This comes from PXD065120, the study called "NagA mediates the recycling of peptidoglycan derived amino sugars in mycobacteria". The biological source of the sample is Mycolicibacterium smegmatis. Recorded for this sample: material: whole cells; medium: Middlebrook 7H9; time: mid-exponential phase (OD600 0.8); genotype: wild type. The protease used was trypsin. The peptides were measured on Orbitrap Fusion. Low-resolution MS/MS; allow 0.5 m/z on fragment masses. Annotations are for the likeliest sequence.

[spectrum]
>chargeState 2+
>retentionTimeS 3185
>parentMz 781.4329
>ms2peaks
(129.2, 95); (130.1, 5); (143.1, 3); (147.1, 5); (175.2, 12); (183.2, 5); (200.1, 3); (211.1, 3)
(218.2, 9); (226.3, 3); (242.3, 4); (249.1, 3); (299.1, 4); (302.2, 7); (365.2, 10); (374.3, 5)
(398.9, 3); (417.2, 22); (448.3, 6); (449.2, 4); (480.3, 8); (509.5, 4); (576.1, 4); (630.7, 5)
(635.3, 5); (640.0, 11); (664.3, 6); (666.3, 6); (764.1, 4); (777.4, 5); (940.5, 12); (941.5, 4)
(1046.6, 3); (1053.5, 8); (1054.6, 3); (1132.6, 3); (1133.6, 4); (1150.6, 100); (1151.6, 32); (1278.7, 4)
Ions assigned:
y1 +R	175.2
y4 +TGD	448.3
y6 +SE	664.3
y7 +L	777.4
y8 +Y	940.5
y9 +L	1053.5
y10 +P	1150.6
y10 2+	576.1
y11 +K	1278.7
y11 2+	640.0
b5	509.5
y10-H2O	1132.6
y10-NH3	1133.6
a2	143.1
y8 isotope	941.5
y9 isotope	1054.6
y10 isotope	1151.6
Potential peptides: {"LGIKPLYLSETGDR": 0.99}
PTMs: none | Elemental formula: C70H116N18O22 | Calculated monoisotopic mass: 1560.8512 Da | Share of listed intensity explained: 50% | Bonds covered: 8 of 13 | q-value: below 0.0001 | Protein: asparagine synthase (glutamine-hydrolyzing) (MSMEI_2532, I7FBU9) | Protein positions: 142-155 | Neutral mass: 1560.851 Da